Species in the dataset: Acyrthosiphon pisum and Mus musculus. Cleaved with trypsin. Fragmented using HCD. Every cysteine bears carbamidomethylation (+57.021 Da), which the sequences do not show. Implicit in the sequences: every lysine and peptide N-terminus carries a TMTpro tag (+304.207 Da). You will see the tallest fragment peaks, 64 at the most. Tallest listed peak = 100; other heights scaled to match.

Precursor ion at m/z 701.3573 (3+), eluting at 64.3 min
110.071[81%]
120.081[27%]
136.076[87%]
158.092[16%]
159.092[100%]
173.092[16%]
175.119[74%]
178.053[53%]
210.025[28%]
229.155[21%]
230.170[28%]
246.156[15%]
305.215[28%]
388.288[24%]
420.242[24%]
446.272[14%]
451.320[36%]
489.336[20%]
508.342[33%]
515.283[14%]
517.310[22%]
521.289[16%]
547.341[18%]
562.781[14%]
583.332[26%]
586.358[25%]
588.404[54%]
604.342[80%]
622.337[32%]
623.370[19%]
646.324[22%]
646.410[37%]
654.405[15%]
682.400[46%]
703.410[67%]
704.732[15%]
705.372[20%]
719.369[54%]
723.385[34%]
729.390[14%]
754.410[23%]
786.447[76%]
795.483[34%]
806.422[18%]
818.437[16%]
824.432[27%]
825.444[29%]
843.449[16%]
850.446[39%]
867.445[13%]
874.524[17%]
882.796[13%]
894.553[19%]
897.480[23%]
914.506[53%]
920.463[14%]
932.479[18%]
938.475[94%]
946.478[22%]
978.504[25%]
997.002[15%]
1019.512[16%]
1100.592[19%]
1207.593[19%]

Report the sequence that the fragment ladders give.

For precursor m/z 701.3573 and charge 3+: neutral mass 2101.050 Da.

y ladder (C-terminus first), start = water + proton (19.018):
y1 175.119: +156.101 = R
y2 246.156: +71.037 = A
y4 446.272: +200.116 = tentatively L/I + S, or T + V, order unknown
y5 517.310: +71.038 = A
y6 604.342: +87.032 = S
y7 703.410: +99.068 = V
y8 850.446: +147.036 = M(+15.99)
y9 978.504: +128.058 = Q
From the final y ion to the whole peptide (MH+): 1123.55 = a stretch of undetermined residues

The b series is read from the N-terminus and starts from a proton (1.007):
b1 420.242: +419.235 = D with the terminal +304.21
b2 521.289: +101.047 = T
b3 622.337: +101.048 = T
b4 723.385: +101.048 = T
b5 824.432: +101.047 = T
b6 938.475: +114.043 = N

Across the two ladders, b 938.475 to the complement of y 978.504: 186.09 = W

That gives DTTTTNWQM[Oxidation]VSA[gap 200.116]AR; these steps do not settle the rest.

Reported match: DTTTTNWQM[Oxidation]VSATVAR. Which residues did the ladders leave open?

200.116 = TV (calculated 200.116)
Peptide mass: 2101.043 Da (calculated).

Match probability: 99%
Peak labels:
m/z 159.092: Imm-W
m/z 938.475: b6
m/z 604.342: y6
m/z 786.447: y8-CH4SO
m/z 175.119: y1
m/z 703.410: y7
m/z 914.506: y9-CH4SO
m/z 850.446: y8
m/z 723.385: b4
m/z 622.337: b3
m/z 305.215: intact tag
m/z 824.432: b5
m/z 978.504: y9
m/z 420.242: b1
m/z 517.310: y5
m/z 705.372: b4-H2O
m/z 1100.592: y10-CH4SO
m/z 806.422: b5-H2O
m/z 158.092: y1-NH3
m/z 521.289: b2
m/z 246.156: y2
m/z 446.272: y4
m/z 920.463: b6-H2O